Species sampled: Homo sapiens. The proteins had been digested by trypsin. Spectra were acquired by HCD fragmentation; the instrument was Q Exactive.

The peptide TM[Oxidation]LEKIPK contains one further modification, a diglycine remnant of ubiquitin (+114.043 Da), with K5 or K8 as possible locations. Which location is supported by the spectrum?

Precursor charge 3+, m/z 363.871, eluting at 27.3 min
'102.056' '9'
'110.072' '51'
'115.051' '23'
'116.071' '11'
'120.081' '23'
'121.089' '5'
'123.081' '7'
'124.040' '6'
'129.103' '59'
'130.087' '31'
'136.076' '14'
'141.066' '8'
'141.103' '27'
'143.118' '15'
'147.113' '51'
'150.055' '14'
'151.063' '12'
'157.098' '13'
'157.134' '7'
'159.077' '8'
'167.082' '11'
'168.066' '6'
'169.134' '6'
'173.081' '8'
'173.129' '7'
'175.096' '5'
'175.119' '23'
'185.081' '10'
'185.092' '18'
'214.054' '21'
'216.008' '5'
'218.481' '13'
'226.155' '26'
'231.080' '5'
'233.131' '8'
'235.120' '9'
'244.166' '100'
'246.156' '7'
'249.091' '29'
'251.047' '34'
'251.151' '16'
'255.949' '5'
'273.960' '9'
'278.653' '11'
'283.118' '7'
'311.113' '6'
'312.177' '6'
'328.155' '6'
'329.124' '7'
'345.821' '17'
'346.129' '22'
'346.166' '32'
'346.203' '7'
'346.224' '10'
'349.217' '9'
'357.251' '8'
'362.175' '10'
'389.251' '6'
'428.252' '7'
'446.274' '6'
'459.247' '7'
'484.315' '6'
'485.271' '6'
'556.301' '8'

TM[Oxidation]LEK[GG]IPK, modified at K5. The ion evidence from y1 at 147.113, y2 at 244.166 and y3 at 357.251 matches a modified K5 and not a modification on K8.

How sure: 0.98
Explained peaks: E immonium 102.056, y1-H2O 129.103, y1-NH3 130.087, y1 147.113, b2-CH4SO 185.092, y2-H2O 226.155, b2-H2O 231.080, y2 244.166, b2 249.091, y3 357.251, b3 362.175, int(LEK[GG]) 485.271